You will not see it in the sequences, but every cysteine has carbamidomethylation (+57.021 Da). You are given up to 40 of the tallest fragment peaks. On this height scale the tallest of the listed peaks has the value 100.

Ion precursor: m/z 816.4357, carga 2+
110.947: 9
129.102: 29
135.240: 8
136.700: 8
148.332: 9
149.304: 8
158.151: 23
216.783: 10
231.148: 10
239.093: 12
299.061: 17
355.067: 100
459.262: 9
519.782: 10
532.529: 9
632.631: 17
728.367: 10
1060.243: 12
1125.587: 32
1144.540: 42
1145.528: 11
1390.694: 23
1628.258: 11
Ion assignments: {"y_11": 1144.540, "y_13": 1390.694, "y_1-H2O": 129.102, "b_10-NH3(2+)": 519.782}
Interpretation: KIFVGGLNPEATEEK - 60%

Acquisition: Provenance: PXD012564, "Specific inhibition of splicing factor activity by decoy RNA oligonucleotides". The material is from Homo sapiens. Recorded for this sample: strain: HEK293; material: nuclear extract; extract: biotinylated RNA oligonucleotide pull-down. Protein digestion was performed with trypsin. Mass spectrometer used: Q Exactive. Fragments with a clear isotope pattern were recalculated as singly charged ions.